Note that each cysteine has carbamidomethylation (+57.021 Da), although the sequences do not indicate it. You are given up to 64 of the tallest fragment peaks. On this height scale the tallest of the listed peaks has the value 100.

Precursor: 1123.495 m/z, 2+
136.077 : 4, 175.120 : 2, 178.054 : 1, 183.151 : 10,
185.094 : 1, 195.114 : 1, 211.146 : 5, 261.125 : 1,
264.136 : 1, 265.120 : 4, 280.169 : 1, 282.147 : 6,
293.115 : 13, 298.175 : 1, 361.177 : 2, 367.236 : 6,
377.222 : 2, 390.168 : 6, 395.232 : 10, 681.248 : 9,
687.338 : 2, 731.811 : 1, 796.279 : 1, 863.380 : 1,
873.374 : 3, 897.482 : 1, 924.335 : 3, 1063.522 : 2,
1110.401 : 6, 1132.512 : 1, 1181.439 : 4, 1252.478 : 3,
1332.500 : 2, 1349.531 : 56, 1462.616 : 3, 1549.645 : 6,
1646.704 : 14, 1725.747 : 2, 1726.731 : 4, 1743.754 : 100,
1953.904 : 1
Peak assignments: 175.120 -> y1+ +R | 681.248 -> y5+ | 796.279 -> y6+ +D | 924.335 -> y7+ +Q | 1110.401 -> y9+ +GE | 1181.439 -> y10+ +A | 1252.478 -> y11+ +A | 1349.531 -> y12+ +P | 1462.616 -> y13+ +L | 731.811 -> y13++ | 1549.645 -> y14+ +S | 1646.704 -> y15+ +P | 1743.754 -> y16+ +P | 1953.904 -> y18+ +PL | 293.115 -> b2+ +YE | 390.168 -> b3+ +P | 897.482 -> b8+ | 1332.500 -> y12-NH3+ | 1725.747 -> y16-H2O+ | 1726.731 -> y16-NH3+ | 863.380 -> y16-H2O++ | 265.120 -> a2+ | 183.151 -> internal-PL-CO | 185.094 -> internal-PS | 195.114 -> internal-PP | 211.146 -> internal-PL | 264.136 -> internal-PPS-H2O | 282.147 -> internal-PPS | 395.232 -> internal-LPPS | 136.077 -> imm. Y
Call: YEPLPPSLPAAGEQDCCGER
ID confidence: very strong, 99%
Molecular formula: C94H144N26O34S2 | Monoisotopic mass: 2244.9780 Da | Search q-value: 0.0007 | Source protein: Potassium voltage-gated channel subfamily A member 3 (KCNA3, P22001) | Observed mass: 2244.975 Da

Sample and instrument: The sample was obtained from Homo sapiens. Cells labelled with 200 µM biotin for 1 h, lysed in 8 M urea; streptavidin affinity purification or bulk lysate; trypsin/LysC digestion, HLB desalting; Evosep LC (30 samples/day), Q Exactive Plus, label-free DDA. Sample details: strain: Jurkat clone E6-1; material: cells; medium: RPMI-1640 with 10% FBS. Enzyme used for proteolysis: trypsin. The peak lists were processed by MaxQuant, which moves fragments of known charge to their 1+ m/z.